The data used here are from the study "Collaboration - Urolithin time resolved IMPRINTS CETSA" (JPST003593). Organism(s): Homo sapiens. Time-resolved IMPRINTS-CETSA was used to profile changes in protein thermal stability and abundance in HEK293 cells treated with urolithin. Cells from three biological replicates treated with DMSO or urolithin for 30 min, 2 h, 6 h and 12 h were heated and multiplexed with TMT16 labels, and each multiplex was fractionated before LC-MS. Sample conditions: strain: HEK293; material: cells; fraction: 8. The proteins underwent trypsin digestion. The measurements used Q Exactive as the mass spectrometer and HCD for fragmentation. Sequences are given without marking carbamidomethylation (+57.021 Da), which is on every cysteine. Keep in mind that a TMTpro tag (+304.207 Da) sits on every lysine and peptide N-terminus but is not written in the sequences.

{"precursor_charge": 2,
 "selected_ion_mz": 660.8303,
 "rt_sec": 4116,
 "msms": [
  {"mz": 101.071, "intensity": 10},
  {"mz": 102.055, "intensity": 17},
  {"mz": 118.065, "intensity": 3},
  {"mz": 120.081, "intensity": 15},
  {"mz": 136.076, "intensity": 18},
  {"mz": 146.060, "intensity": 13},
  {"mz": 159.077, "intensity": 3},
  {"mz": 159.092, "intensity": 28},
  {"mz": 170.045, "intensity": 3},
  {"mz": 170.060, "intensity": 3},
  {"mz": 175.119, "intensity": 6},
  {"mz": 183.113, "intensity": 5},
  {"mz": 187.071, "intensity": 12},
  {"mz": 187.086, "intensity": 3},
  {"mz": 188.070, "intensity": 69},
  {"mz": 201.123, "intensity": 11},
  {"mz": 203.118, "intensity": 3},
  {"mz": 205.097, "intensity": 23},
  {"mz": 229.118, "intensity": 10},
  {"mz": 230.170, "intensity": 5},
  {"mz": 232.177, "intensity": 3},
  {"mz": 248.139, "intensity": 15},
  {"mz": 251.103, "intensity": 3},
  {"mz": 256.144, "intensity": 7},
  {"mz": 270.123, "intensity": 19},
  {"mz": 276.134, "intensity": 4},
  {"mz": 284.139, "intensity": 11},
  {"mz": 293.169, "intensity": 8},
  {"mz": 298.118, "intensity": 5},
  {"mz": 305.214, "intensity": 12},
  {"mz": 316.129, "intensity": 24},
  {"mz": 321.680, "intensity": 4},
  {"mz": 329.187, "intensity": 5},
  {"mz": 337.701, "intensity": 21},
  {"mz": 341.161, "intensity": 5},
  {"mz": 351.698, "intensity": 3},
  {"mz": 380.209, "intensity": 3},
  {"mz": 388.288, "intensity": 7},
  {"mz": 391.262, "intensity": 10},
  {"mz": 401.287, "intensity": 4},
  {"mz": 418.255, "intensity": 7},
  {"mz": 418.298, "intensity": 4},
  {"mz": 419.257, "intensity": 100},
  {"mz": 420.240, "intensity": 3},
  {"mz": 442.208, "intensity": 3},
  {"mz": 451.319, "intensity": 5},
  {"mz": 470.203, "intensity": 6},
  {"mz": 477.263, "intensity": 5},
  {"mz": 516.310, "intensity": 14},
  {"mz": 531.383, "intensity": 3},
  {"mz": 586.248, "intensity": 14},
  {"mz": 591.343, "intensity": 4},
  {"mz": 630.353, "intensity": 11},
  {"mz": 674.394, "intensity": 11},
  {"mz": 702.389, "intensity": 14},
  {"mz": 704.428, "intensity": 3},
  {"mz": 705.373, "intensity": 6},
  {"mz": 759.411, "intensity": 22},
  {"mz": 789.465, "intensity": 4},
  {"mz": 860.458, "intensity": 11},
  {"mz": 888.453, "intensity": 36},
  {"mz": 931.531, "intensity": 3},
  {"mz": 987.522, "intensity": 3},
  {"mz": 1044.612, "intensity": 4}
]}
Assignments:
102.055	imm(E)
159.092	imm(W)
187.086	y1-18
205.097	y1
305.214	whole tag
316.129	y2-18
341.161	int PWG
391.262	a1
419.257	b1
470.203	int PWGE
516.310	b2
674.394	a3
702.389	b3
759.411	b4
860.458	a5
888.453	b5
987.522	b6
Peptide: NPWGEVEW
How sure: confident, 99%
Modified residues: only the fixed ones; Elemental formula: C56[13C]7H86N12[15N]2O17; Monoisotopic mass: 1319.6471 Da; Precursor mass error: -0.8 ppm; Bonds covered: 7 of 7; Measured neutral mass: 1319.646 Da